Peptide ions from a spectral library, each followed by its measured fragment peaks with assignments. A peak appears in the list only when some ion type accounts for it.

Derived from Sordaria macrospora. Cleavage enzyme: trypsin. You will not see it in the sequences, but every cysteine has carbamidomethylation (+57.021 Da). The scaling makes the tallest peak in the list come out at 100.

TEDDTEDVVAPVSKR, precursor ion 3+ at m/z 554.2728
175.119 = 8 y1
203.102 = 44 a2
213.087 = 3 b2-H2O
231.061 = 3 int DD
231.097 = 21 b2
314.098 = 4 int DDT-H2O
328.115 = 4 b3-H2O
329.204 = 4 y6++
332.109 = 4 int DDT
346.124 = 11 b3
390.245 = 8 y3
443.138 = 7 b4-H2O
445.193 = 3 int TEDV
461.152 = 10 b4
489.315 = 7 y4
544.185 = 2 b5-H2O
569.341 = 4 y5-NH3
586.366 = 100 y5
657.403 = 70 y6
715.859 = 8 y13++
756.472 = 63 y7
788.262 = 6 b7-H2O
806.270 = 17 b7
855.539 = 13 y8
887.327 = 9 b8-H2O
905.337 = 8 b8
970.565 = 19 y9
1099.602 = 5 y10
Certainty: near certain

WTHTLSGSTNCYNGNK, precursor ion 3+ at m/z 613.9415
129.102 = 76 y1-H2O
130.086 = 8 y1-NH3
133.043 = 19 C(cam) immonium
136.076 = 28 Y immonium
147.113 = 14 y1
159.091 = 33 W immonium
239.115 = 30 int TH
261.155 = 9 y2
275.080 = 12 int NC
318.178 = 42 y3
415.193 = 18 y4-NH3
425.193 = 13 b3
432.220 = 65 y4
438.145 = 7 int NCY
526.239 = 18 b4
578.257 = 10 y5-NH3
595.284 = 93 y5
621.311 = 26 b5-H2O
639.324 = 11 b5
708.344 = 8 b6-H2O
755.309 = 100 y6
765.370 = 9 b7-H2O
783.376 = 26 b7
869.355 = 52 y7
1068.474 = 7 b10-NH3
Certainty: near certain